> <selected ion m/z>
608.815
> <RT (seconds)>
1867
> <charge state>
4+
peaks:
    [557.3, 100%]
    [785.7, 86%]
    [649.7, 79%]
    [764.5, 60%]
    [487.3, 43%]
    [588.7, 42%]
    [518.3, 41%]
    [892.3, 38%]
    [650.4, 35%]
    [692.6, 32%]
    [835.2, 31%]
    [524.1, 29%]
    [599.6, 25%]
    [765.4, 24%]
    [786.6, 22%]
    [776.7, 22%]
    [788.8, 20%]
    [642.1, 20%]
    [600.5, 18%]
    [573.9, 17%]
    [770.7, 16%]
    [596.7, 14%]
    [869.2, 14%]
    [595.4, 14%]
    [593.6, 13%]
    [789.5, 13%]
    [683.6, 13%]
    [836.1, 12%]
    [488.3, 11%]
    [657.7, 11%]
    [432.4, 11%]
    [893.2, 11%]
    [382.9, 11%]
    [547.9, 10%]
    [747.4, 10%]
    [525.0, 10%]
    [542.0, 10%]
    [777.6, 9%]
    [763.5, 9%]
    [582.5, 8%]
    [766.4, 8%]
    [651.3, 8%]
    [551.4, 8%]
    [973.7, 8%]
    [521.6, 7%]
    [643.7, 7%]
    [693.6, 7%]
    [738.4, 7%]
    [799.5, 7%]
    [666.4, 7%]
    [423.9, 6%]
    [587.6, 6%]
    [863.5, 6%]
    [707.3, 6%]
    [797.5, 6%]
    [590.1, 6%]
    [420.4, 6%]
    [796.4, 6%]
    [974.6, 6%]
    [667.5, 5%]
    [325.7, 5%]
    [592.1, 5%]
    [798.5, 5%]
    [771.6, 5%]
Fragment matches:
487.3	y4
650.4	y5 +Y
325.7	y5 2+
764.5	y6 +N
382.9	y6 2+
863.5	y7 +V
432.4	y7 2+
642.1	b12 2+
692.6	b13 2+ +T
785.7	b14 2+ +W
524.1	b14 3+
835.2	b15 2+ +V
892.3	b16 2+ +N
973.7	b17 2+ +Y
649.7	b17 3+
747.4	y6-NH3
547.9	b10-H2O 2+
683.6	b13-H2O 2+
776.7	b14-H2O 2+
488.3	y4 M+1
651.3	y5 M+1
765.4	y6 M+1
Candidates:
1. RVIDFLSGHSAVTWVNYPDQK [90%]
Chemical formula: C111H166N30O32
Theoretical neutral mass: 2431.2284 Da
Intensity explained: 51%
Backbone bonds with an ion: 6 of 20
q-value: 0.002
Observed mass: 2431.231 Da
Residues the ladder does not order: R1-V12, P18-K21

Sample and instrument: Sample source (organism): Eubacterium limosum. The study asks which enzymes let the human gut acetogen Eubacterium limosum demethylate proline betaine to N-methyl proline. Cells grown on defined medium with proline betaine were profiled by proteomics, and the proteomes were compared with lactate-grown cells to find the proline betaine:tetrahydrofolate methyltransferase system. Sample details: strain: ATCC 8486; material: cells; medium: defined medium with 50 mM proline betaine; treatment: growth substrate proline betaine. Proteins were cut into peptides with trypsin. Spectrometer: Orbitrap Fusion. Fragment m/z values are accurate only to about 0.5.